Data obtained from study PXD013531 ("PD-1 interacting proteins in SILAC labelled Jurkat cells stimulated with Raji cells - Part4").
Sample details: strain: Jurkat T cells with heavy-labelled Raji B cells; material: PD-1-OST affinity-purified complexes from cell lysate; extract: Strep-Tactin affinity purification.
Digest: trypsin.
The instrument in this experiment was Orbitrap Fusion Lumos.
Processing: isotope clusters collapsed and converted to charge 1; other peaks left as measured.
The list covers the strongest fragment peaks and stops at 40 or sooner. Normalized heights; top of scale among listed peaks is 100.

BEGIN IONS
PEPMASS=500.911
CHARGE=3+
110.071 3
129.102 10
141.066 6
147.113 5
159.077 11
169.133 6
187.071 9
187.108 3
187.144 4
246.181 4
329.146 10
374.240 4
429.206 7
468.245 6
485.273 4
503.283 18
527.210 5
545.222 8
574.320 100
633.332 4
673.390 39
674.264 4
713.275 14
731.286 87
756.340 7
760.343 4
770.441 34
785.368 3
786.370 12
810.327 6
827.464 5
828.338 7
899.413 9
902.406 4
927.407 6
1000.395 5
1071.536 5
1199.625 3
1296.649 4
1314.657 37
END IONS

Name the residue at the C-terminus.
K (lysine).

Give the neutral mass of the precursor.
The neutral mass is 1499.711 Da, from (m/z − 1.00728) × 3.

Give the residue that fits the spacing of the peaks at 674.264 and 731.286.
With a residue mass of 57.021, glycine (G) matches the gap of 57.022.

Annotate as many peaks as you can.
129.10 -> y1-H2O | 147.11 -> y1 | 159.08 -> a2 | 187.07 -> b2 | 246.18 -> y2 | 329.15 -> int. AEQ | 374.24 -> y3 | 485.27 -> y4-H2O | 503.28 -> y4 | 527.21 -> b5-H2O | 545.22 -> b5 | 574.32 -> y5 | 673.39 -> y6 | 674.26 -> b6 | 713.28 -> b7-H2O | 731.29 -> b7 | 770.44 -> y7 | 810.33 -> b8-H2O | 827.46 -> y8 | 828.34 -> b8 | 899.41 -> a9 | 927.41 -> b9 | 1071.54 -> y10 | 1199.63 -> y11 | 1296.65 -> y12-H2O | 1314.66 -> y12

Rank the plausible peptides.
GEDKDEGPVAEQVK
Reliability: very strong, 99%